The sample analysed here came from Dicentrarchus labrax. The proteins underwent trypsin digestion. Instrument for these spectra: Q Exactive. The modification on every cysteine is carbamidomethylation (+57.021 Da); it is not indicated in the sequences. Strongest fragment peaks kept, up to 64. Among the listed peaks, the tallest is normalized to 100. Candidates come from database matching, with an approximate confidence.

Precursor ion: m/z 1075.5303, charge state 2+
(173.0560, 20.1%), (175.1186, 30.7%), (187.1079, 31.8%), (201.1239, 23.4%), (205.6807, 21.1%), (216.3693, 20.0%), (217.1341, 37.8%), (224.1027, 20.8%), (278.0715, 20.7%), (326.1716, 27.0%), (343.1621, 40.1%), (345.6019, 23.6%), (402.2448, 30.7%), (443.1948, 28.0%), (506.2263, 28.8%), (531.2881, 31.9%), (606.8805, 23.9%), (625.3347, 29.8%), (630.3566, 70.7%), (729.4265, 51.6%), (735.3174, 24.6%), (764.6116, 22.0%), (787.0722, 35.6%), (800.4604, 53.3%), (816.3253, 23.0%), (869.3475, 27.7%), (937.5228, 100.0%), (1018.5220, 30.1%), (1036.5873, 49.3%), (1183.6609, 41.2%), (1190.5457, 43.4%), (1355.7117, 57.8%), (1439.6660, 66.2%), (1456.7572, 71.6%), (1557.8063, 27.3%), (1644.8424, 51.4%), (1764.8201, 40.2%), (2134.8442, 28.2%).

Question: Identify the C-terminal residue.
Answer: The residue is arginine (R).

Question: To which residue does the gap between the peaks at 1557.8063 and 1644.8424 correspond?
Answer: A difference of 87.0361 is observed; it matches serine (S), residue mass 87.0320.

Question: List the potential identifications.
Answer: DLGGYSTTGDFVHAVVENLR, 0.99

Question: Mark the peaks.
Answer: 173.0560 is internal GD; 175.1186 is y_1; 201.1239 is a_2; 343.1621 is b_4; 402.2448 is y_3; 506.2263 is b_5; 531.2881 is y_4; 630.3566 is y_5; 729.4265 is y_6; 800.4604 is y_7; 937.5228 is y_8; 1036.5873 is y_9; 1183.6609 is y_10; 1355.7117 is y_12; 1456.7572 is y_13; 1557.8063 is y_14; 1644.8424 is y_15

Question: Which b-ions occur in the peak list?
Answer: b4 and b5.

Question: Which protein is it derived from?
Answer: Isocitrate dehydrogenase [NAD] subunit, mitochondrial (IDH3B, E6ZG05), residues 362 to 381; the same sequence is also encoded elsewhere (other genes: 2).

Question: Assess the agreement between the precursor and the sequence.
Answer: Referenced to the computed m/z of 1075.5293, the error is +1.0 ppm.